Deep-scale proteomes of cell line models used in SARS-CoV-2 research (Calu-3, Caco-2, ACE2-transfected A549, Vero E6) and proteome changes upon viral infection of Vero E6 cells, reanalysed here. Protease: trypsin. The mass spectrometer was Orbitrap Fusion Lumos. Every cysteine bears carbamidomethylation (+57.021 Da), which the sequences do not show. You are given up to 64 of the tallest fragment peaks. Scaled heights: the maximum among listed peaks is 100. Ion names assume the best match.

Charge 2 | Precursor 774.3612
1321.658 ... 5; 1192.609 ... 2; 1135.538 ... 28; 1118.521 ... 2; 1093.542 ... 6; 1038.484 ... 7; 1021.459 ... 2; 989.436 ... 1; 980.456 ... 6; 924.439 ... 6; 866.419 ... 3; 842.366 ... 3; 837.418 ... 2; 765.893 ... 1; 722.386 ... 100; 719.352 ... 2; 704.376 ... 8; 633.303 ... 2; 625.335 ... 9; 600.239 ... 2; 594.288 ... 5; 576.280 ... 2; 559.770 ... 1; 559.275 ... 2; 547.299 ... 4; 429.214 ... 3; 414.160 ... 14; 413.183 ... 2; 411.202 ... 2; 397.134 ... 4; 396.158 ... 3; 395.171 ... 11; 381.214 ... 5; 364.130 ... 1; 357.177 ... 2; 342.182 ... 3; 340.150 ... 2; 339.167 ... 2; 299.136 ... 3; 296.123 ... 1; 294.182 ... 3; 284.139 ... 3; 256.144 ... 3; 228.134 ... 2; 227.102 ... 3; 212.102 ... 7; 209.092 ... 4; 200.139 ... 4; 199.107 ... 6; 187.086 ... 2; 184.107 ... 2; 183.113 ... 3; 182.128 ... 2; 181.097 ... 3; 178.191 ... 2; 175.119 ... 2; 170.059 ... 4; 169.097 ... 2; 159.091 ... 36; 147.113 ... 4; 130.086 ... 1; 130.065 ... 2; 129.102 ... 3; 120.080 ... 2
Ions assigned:
| m/z | ion |
|---|---|
| 120.080 | F immonium |
| 129.102 | y1-H2O |
| 130.086 | y1-NH3 |
| 147.113 | y1 |
| 159.091 | W immonium |
| 184.107 | int PN-CO |
| 199.107 | a2 |
| 209.092 | b2-H2O |
| 212.102 | int PN |
| 227.102 | b2 |
| 256.144 | int PW-CO |
| 284.139 | int PW |
| 294.182 | y2 |
| 299.136 | int PNS |
| 342.182 | int PPF |
| 381.214 | y3 |
| 395.171 | b3-H2O |
| 413.183 | b3 |
| 414.160 | int PNSD |
| 429.214 | int PPFS |
| 559.275 | y10-H2O 2+ |
| 559.770 | y10-NH3 2+ |
| 576.280 | int PPFSF |
| 625.335 | y5 |
| 704.376 | y6-H2O |
| 722.386 | y6 |
| 837.418 | y7 |
| 924.439 | y8 |
| 1021.459 | y9-NH3 |
| 1038.484 | y9 |
| 1118.521 | y10-NH3 |
| 1135.538 | y10 |
Putative peptide: EPWPNSDPPFSFK
Confidence in the match: 0.99
Molecular formula: C74H98N16O21; Calculated monoisotopic mass: 1546.7092 Da; Mass error: -0.9 ppm; Intensity explained: 77%; Measured neutral mass: 1546.708 Da